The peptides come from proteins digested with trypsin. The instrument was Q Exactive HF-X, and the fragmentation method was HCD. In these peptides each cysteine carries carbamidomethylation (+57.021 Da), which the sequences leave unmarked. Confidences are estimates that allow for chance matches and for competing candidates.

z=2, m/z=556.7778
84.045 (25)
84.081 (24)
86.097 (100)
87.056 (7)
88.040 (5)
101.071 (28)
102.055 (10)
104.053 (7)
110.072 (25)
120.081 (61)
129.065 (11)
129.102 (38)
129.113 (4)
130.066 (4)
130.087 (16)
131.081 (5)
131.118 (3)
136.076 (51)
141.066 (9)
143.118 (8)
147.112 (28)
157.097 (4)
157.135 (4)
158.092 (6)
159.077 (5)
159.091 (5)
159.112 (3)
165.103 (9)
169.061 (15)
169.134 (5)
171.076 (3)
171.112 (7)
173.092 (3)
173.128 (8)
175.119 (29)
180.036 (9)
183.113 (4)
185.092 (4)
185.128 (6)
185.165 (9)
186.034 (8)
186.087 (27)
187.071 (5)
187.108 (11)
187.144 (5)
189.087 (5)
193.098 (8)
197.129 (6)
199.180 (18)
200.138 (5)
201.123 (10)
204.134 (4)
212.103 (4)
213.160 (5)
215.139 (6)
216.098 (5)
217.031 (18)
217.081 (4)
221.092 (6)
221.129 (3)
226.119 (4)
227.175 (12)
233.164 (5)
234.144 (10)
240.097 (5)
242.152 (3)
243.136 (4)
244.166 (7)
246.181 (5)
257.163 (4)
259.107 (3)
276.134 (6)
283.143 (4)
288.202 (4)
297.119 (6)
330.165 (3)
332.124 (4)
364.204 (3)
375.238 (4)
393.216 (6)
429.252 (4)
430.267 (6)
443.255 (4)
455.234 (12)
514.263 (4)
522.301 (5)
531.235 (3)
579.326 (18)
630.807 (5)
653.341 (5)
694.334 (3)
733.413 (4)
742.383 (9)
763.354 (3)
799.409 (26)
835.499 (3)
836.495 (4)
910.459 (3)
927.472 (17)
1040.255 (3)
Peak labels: 84.045 is immonium Q-NH3 | 86.097 is immonium L/I | 101.071 is immonium Q | 120.081 is immonium F | 129.113 is immonium R | 136.076 is immonium Y | 158.092 is a2 | 169.061 is b2-NH3 | 175.119 is y1 | 186.087 is b2 | 288.202 is y2 | 297.119 is b3-NH3 | 375.238 is y3 | 455.234 is y8-H2O^2 | 522.301 is y4 | 579.326 is y5 | 742.383 is y6 | 799.409 is y7 | 910.459 is y8-NH3 | 927.472 is y8
Match: GQQGYGFSLR (0.99)
Chemical formula: C49H73N15O15 | Monoisotopic mass: 1111.5411 Da | Precursor error: -0.0 ppm | Backbone bonds with an ion: 8 of 9 | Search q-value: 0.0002 | Residues the ladder does not order: G1-Q2